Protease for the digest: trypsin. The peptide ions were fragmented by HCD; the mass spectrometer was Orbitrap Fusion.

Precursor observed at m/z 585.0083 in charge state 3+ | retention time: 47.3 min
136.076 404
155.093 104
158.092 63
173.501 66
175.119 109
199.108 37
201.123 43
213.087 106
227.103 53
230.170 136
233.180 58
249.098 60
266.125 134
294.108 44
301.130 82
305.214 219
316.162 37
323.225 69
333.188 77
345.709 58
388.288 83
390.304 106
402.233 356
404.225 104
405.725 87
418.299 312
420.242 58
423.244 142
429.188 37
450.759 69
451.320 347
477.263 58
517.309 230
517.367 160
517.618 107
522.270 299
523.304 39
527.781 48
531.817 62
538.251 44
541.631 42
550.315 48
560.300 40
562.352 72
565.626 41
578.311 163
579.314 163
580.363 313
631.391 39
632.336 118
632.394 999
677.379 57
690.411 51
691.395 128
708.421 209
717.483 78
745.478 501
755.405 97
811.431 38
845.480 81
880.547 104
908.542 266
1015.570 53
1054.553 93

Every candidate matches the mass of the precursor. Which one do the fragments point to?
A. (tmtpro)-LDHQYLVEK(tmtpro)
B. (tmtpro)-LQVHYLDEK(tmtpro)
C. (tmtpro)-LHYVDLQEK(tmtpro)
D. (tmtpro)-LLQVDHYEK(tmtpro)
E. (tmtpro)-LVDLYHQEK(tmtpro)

E fits best. For the b and y ions, the match counts are 3 for A, 3 for B, 5 for C, 3 for D and 11 for E.

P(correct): 0.99
Identified fragments: y1 at 451.320, y2 at 580.363, y3 at 708.421, y4 at 845.480, y4++ at 423.244, b1 at 418.299, b2 at 517.367, b3 at 632.394, b4 at 745.478, b5 at 908.542, b6++ at 523.304, y2-H2O at 562.352, y3-H2O at 690.411, y3-NH3 at 691.395, y3-H2O++ at 345.709, a1 at 390.304, a4 at 717.483, a5 at 880.547, int(HQ) at 266.125, int(YH) at 301.130, int(YHQ) at 429.188, Imm-Y at 136.076, tag ion at 305.214